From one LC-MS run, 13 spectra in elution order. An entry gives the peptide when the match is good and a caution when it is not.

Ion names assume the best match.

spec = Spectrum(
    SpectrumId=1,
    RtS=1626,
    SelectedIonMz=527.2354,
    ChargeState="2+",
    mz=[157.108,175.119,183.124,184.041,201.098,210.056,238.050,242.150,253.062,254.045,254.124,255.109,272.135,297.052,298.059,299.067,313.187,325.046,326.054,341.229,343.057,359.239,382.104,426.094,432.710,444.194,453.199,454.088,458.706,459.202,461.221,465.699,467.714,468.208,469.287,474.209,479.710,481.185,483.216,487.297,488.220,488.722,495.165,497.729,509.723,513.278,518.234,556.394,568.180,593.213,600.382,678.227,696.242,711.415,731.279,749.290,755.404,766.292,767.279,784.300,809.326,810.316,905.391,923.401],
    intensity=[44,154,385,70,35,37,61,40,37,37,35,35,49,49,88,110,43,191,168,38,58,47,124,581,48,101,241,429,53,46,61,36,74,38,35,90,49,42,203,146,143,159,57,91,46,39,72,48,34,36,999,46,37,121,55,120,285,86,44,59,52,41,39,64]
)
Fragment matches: 157.11: y1-H2O | 175.12: y1 | 297.05: a2 | 313.19: int(LQA) | 325.05: b2 | 341.23: y3-H2O | 359.24: y3 | 426.09: a3 | 454.09: b3 | 469.29: y4-H2O | 487.30: y4 | 518.23: parent-H2O++ | 600.38: y5 | 711.42: y6-H2O
Proposed peptides:
#1 DRELQALR, carrying an iron(III) ion in place of three protons (+52.911 Da) at an undetermined site, 0.90
Organism: Homo sapiens
Observed mass: 1052.456 Da

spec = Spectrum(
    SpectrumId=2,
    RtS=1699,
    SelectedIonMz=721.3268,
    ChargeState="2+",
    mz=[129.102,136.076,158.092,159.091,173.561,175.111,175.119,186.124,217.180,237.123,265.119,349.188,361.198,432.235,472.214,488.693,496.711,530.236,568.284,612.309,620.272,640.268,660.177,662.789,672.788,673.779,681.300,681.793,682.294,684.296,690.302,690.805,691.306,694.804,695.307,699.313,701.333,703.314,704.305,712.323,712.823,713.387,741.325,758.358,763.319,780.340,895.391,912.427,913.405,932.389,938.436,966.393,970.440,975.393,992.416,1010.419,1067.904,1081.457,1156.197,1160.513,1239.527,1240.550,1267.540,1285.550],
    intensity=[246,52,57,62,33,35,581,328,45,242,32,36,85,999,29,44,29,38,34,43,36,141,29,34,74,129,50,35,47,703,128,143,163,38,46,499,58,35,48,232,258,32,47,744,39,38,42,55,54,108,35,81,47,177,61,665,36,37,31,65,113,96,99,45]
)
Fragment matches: no ion series assigned
Proposed peptides: unidentified
Observed mass: 1440.639 Da

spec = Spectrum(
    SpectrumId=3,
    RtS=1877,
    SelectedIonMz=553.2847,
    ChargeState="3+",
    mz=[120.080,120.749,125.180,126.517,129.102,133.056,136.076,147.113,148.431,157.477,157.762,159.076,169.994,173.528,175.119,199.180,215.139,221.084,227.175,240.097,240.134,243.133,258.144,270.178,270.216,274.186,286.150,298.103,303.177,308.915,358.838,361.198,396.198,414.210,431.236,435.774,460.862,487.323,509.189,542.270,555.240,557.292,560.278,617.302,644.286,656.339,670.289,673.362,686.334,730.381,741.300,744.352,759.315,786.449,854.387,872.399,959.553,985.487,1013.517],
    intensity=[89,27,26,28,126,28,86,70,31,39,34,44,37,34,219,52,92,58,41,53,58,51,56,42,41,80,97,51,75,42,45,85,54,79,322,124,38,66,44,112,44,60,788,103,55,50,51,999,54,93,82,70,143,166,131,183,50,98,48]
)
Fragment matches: 175.12: y1 | 199.18: int(LL-CO) | 215.14: int(LE-CO) | 227.18: int(LL) | 240.13: b2-H2O | 243.13: int(LE) | 258.14: b2 | 286.15: y2-NH3 | 303.18: y2 | 414.21: y3-NH3 | 431.24: y3 | 542.27: y4-H2O | 555.24: b4-H2O | 560.28: y4 | 644.29: b5 | 656.34: y5-NH3 | 673.36: y5 | 741.30: b6-H2O | 759.32: b6 | 786.45: y6 | 854.39: b7-H2O | 872.40: b7 | 985.49: b8
Proposed peptides:
#1 EKEE[Carbamidomethyl]ADLLLEQQR, 0.35
#2 EKE[Carbamidomethyl]EADLLLEQQR, 0.35
Observed mass: 1656.832 Da

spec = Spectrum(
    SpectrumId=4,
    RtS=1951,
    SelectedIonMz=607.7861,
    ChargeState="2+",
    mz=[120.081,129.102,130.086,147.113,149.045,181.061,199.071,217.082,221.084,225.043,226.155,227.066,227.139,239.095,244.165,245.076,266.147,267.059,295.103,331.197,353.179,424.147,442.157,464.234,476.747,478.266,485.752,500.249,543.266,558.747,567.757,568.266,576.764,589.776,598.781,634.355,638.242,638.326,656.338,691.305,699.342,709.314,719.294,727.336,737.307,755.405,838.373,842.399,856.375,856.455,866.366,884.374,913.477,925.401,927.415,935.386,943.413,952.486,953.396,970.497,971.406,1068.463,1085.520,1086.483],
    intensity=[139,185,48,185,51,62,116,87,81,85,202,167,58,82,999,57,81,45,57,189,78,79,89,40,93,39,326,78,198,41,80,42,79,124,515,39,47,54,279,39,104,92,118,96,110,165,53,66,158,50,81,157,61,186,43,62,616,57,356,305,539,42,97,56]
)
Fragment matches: no ion series assigned
Proposed peptides: not identified
Observed mass: 1213.558 Da

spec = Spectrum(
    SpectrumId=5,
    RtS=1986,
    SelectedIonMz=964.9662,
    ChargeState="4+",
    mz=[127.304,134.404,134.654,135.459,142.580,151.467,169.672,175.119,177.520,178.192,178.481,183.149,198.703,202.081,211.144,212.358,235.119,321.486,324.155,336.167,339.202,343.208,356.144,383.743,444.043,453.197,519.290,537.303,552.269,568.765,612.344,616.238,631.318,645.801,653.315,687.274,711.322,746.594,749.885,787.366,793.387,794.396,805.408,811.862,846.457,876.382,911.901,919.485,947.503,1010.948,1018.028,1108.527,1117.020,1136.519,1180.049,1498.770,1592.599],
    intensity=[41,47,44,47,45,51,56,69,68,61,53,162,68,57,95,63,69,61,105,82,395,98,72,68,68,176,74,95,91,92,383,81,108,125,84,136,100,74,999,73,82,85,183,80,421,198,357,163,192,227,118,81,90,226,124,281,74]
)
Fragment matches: 175.12: y1 | 183.15: int(PL-CO) | 202.08: b2 | 211.14: int(PL) | 235.12: int(PH) | 324.16: int(PPE) | 336.17: int(TPH) | 339.20: int(PLQ) | 343.21: y3 | 356.14: int(PEE) | 453.20: int(PPEE) | 537.30: int(PTPLQ) | 552.27: int(PPEEV) | 568.77: b9++ | 612.34: y6 | 645.80: b11++ | 653.32: int(PPEEVT) | 711.32: b12++ | 749.89: y14++ | 805.41: y15-NH3++ | 811.86: b15++ | 846.46: y8 | 876.38: b16++ | 911.90: b17++ | 947.50: y9 | 1010.95: b19++ | 1018.03: y19++ | 1108.53: a9 | 1136.52: b9 | 1180.05: b22++ | 1498.77: y14
Proposed peptides:
#1 SNPQHR[Methyl]ESWPGMGSGEAPTPLQPPEEVTPHPATPAR, 0.25
#2 SNPQHRE[Methyl]SWPGMGSGEAPTPLQPPEEVTPHPATPAR, 0.10
Observed mass: 3855.836 Da

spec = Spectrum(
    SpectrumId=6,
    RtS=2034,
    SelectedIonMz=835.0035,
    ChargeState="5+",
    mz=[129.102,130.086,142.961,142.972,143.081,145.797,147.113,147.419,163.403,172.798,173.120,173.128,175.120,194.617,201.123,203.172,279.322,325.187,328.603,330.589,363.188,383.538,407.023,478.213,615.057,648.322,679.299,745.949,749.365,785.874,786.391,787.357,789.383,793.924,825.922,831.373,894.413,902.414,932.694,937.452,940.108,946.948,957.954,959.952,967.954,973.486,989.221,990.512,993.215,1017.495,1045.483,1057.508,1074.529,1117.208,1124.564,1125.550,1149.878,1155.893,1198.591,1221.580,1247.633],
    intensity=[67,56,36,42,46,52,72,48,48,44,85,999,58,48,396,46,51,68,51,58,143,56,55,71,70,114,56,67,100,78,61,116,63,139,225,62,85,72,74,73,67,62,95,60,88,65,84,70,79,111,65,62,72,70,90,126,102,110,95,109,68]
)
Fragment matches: 129.10: y1-H2O | 130.09: y1-NH3 | 143.08: int(AA) | 147.11: y1 | 173.13: a2 | 201.12: b2 | 325.19: b4-H2O | 363.19: y3 | 478.21: y4 | 648.32: y6 | 749.37: y7 | 894.41: y15++ | 967.95: y16++ | 973.49: y9-NH3 | 990.51: y9 | 1017.50: y17++ | 1117.21: y29+++ | 1124.56: y19++ | 1247.63: y21++
Proposed peptides:
#1 TVAATNM[Oxidation]NETSSRSHAVFTIVFTQRC[Carbamidomethyl]HDQLTGLDSEK picked at isotope +3, 0.85
Formula: C174H279N53O62S2
Organism: Homo sapiens
Observed mass: 4169.981 Da (M+3 peak)

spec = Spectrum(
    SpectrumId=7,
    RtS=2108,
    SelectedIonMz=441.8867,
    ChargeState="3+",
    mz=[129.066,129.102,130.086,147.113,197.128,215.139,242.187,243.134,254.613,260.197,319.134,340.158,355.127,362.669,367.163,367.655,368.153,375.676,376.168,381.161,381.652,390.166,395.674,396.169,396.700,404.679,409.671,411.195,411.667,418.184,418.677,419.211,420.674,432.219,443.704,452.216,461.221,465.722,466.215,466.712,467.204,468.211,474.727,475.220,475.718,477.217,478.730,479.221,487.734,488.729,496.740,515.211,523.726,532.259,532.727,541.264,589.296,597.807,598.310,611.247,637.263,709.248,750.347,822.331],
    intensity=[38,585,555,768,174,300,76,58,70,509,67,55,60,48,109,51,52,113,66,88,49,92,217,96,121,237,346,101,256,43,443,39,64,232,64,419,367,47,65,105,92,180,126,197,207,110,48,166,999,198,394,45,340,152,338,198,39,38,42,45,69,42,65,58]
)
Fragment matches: 129.10: y1-H2O | 130.09: y1-NH3 | 147.11: y1 | 215.14: a2 | 242.19: y2-H2O | 243.13: b2 | 260.20: y2 | 475.72: y8-H2O++ | 532.26: y9-H2O++ | 541.26: y9++ | 589.30: y10-NH3++ | 597.81: y10++ | 598.31: y10++ isotope
Proposed peptides:
#1 ELLEQQGIDIK and a calcium ion in place of two protons (+37.947 Da), position not fixed by the fragments, 0.35
Observed mass: 1322.638 Da

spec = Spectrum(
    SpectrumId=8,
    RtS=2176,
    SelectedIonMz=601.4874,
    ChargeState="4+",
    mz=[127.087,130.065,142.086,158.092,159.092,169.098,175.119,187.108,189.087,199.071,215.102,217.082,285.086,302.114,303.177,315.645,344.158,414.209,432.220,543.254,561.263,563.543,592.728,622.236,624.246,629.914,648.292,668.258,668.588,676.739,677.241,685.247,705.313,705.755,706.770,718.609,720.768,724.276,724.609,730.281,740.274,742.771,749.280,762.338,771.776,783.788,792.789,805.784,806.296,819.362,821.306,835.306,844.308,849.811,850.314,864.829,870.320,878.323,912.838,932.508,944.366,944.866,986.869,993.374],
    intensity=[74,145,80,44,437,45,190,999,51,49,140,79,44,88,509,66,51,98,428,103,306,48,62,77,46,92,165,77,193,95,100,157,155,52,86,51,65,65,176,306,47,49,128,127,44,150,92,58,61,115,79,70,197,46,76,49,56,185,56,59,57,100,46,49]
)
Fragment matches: 158.09: y1-NH3 | 159.09: immonium W | 175.12: y1 | 187.11: a2 | 189.09: int(DT-CO) | 199.07: int(DT-H2O) | 215.10: b2 | 217.08: int(DT) | 302.11: int(WD) | 303.18: y3 | 315.65: y6-H2O++ | 344.16: y7-H2O++ | 414.21: y4-H2O | 432.22: y4 | 543.25: y5-H2O | 561.26: y5 | 648.29: y6 | 705.31: y7 | 762.34: y8 | 819.36: y9 | 835.31: y19-H2O++ | 844.31: y19++ | 944.37: y21++ | 944.87: y21++ isotope | 993.37: y22-NH3++
Proposed peptides:
#1 DVWDTVGEEEGGGAGSGGGSEEGAR with a calcium ion in place of two protons (+37.947 Da); the site is not settled, 0.40
Observed mass: 2401.920 Da

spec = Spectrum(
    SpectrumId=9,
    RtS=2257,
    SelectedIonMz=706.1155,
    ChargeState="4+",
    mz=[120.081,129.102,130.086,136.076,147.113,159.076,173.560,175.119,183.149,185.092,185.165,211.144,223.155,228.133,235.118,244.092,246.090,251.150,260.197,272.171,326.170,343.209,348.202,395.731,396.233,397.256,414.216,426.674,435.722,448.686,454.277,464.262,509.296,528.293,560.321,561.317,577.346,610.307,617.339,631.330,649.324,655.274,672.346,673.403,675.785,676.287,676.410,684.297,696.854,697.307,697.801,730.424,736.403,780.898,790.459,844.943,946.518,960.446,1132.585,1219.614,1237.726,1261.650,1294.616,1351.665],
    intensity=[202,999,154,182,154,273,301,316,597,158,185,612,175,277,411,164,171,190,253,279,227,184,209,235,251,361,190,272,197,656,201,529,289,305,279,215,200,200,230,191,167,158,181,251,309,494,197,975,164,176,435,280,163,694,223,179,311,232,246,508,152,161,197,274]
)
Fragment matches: 129.10: y1-H2O | 130.09: y1-NH3 | 136.08: immonium Y | 147.11: y1 | 260.20: y2 | 326.17: int(DPL) | 348.20: int(PHL) | 395.73: b7++ | 397.26: y3 | 414.22: int(LYH) | 464.26: b4 | 509.30: b9++ | 560.32: y4 | 561.32: int(PHLVN) | 577.35: b5 | 610.31: y9++ | 631.33: b11++ | 673.40: y5 | 676.41: b6 | 736.40: b13++ | 780.90: y12++ | 790.46: b7 | 946.52: y7 | 1132.59: y8 | 1219.61: y9 | 1261.65: b11
Proposed peptides:
#1 KTPHLVNLNEDPLMSE[Carbamidomethyl]C[Carbamidomethyl]LLYHIK, 0.60
#2 KTPHLVNLNEDPLMSEC[Carbamidomethyl]LLYH[Carbamidomethyl]IK, 0.10
Observed mass: 2820.433 Da

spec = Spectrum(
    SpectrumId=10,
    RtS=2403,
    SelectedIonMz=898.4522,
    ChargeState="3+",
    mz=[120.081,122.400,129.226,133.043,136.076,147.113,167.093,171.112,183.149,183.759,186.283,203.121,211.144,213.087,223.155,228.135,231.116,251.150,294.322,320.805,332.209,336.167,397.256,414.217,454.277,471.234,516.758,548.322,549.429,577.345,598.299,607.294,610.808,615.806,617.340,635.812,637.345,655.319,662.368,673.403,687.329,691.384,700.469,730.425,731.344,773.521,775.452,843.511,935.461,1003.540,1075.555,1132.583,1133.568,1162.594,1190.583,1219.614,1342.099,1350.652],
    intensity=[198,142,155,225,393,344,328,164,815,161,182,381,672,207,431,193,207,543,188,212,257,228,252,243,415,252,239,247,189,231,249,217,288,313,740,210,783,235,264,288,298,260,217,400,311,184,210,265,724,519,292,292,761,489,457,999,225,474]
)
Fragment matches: 133.04: immonium C(cam) | 136.08: immonium Y | 147.11: y1 | 171.11: a2 | 336.17: b3 | 454.28: y3 | 471.23: int(LYH[Carbamidomethyl]) | 548.32: b5 | 607.29: b11-NH3++ | 615.81: b11++ | 617.34: y4 | 662.37: b6 | 730.43: y5 | 775.45: b7 | 843.51: y6 | 1003.54: y7 | 1132.58: y8 | 1133.57: b10 | 1219.61: y9 | 1350.65: y10
Proposed peptides:
#1 TPHLVNLNEDPLMSEC[Carbamidomethyl]LLYH[Carbamidomethyl]IK, 0.70
Observed mass: 2692.335 Da

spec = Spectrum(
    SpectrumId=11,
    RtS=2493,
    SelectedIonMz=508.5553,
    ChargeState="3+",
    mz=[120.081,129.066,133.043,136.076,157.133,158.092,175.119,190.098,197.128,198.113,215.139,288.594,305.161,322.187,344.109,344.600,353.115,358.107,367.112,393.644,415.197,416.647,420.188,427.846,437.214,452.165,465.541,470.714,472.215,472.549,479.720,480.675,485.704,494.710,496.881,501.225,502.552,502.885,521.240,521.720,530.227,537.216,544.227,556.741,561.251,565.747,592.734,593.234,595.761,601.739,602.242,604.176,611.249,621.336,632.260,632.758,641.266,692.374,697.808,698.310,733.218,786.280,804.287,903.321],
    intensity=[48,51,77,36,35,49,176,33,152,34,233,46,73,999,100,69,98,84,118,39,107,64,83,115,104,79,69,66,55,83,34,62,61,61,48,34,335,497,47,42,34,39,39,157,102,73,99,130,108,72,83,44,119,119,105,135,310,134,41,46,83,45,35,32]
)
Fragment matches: 120.08: immonium F | 133.04: immonium C(cam) | 136.08: immonium Y | 158.09: y1-NH3 | 175.12: y1 | 215.14: a2 | 305.16: y2-NH3 | 322.19: y2 | 420.19: y3-NH3 | 427.85: y10+++ | 437.21: y3 | 465.54: y11+++ | 470.71: y8-H2O++ | 479.72: y8++ | 502.55: parent-H2O+++ | 502.89: parent-NH3+++ | 561.25: y9++ | 604.18: int(IC[Carbamidomethyl]YE[Cation:Ca]) | 621.34: y5 | 632.26: y10-H2O++ | 632.76: y10-NH3++ | 641.27: y10++ | 692.37: y6 | 697.81: y11++ | 698.31: y11++ isotope | 733.22: b5 | 903.32: b7
Proposed peptides:
#1 EIC[Carbamidomethyl]YEVALADFR + a calcium ion in place of two protons (+37.947 Da) (site open), 0.90
Organism: Homo sapiens
Observed mass: 1522.644 Da

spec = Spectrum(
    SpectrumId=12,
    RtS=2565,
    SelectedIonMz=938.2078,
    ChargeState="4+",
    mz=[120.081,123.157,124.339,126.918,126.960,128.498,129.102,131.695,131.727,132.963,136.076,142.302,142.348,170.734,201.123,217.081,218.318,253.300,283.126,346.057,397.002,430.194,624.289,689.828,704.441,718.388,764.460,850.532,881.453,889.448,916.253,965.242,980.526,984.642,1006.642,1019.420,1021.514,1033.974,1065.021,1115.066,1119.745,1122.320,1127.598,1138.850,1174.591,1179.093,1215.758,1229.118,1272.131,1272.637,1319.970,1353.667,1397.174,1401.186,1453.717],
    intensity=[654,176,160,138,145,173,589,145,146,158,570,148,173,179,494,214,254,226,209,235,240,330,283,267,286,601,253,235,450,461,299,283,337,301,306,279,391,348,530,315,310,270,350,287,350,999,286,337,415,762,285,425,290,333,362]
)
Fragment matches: 129.10: y1-H2O | 136.08: immonium Y | 430.19: b4 | 1021.51: y16++ | 1065.02: y17++ | 1179.09: y19++ | 1272.13: y21++ | 1272.64: y21++ isotope | 1353.67: y22++ | 1397.17: y23++ | 1453.72: y24++
Proposed peptides:
#1 VSENQSAQLSYSVEVSYMEIYCERVRDLLNPK, 0.90
Formula: C162H257N43O55S2
Precursor mass error: -1.5 ppm
Organism: Homo sapiens
Observed mass: 3748.802 Da

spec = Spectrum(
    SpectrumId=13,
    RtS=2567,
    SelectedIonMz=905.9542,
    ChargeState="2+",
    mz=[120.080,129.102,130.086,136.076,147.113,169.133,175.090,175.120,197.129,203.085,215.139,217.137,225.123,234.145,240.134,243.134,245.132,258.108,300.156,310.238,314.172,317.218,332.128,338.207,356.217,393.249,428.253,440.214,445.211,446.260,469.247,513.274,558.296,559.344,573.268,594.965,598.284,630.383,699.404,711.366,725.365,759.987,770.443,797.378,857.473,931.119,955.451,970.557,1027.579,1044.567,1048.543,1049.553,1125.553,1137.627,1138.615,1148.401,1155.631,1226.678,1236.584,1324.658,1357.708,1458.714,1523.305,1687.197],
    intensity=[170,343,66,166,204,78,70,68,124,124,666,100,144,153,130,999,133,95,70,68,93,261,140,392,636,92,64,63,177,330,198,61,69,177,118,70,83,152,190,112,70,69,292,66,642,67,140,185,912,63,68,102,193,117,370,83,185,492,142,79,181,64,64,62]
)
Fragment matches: 129.10: y1-H2O | 130.09: y1-NH3 | 147.11: y1 | 175.09: int(MA-CO) | 203.09: int(MA) | 215.14: a2 | 217.14: int(LM-CO) | 225.12: b2-H2O | 243.13: b2 | 245.13: int(LM) | 300.16: int(LEG) | 314.17: int(ALE) | 317.22: y3 | 338.21: b3-H2O | 356.22: b3 | 428.25: y4-H2O | 446.26: y4 | 469.25: b4-H2O | 558.30: b5 | 559.34: y5 | 630.38: y6 | 699.40: y7-H3PO4 | 725.37: b7-H2O | 770.44: y8-H3PO4 | 797.38: y7 | 857.47: y9-H3PO4 | 955.45: y9 | 970.56: y10-H3PO4 | 1027.58: y11-H3PO4 | 1125.55: y11 | 1155.63: y12-H3PO4 | 1226.68: y13-H3PO4 | 1236.58: y12-NH3 | 1324.66: y13 | 1357.71: y14-H3PO4
Proposed peptides:
#1 ELLMAQGLSAS[Phospho]ALEGLK, 0.99
Formula: C75H132N19O28PS
Precursor mass error: -0.5 ppm
Organism: Homo sapiens
Observed mass: 1809.894 Da

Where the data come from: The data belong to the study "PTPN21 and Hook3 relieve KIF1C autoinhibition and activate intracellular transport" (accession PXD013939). The sample under study is from Homo sapiens. Enzyme: trypsin. These spectra were measured on Orbitrap Fusion.